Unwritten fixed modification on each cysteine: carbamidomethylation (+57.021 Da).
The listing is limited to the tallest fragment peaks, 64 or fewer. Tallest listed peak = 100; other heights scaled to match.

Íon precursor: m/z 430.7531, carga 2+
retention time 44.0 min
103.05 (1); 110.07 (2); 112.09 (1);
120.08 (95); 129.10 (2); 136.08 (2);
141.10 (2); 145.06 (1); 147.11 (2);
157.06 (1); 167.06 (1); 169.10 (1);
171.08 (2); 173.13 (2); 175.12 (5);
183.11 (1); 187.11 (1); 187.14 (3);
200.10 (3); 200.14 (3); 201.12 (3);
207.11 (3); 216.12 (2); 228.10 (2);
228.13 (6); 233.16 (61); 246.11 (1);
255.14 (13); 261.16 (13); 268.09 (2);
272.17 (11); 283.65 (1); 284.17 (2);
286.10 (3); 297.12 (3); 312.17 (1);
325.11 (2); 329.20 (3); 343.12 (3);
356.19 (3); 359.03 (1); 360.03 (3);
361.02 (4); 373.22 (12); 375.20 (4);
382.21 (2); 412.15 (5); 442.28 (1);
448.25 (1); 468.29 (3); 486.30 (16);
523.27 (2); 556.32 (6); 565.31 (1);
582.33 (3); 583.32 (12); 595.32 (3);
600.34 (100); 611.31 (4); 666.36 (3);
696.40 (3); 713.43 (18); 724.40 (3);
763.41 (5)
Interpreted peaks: 175.12 is y1+ | 272.17 is y2+ | 373.22 is y3+ | 486.30 is y4+ | 600.34 is y5+ | 713.43 is y6+ | 261.16 is b2+ | 375.20 is b3+ | 255.14 is y2-NH3+ | 356.19 is y3-NH3+ | 468.29 is y4-H2O+ | 582.33 is y5-H2O+ | 583.32 is y5-NH3+ | 696.40 is y6-NH3+ | 233.16 is a2+ | 200.14 is internal-LN-CO | 228.13 is internal-LN | 112.09 is Imm-R-NH3 | 120.08 is Imm-F
Peptide: FLNLTPR 0.99
Modified residues: none | Theoretical neutral mass: 859.4916 Da | Error: +0.1 ppm | Matched intensity: 78% | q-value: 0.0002 | Stretches of unproven order: none

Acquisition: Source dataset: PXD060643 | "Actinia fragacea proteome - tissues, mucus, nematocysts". The sample was taken from Actinia fragacea. Experimental condition: material: nematocysts; extract: SDT buffer protein extract, trypsin digest. For digestion, trypsin was used. MS used: Q Exactive HF.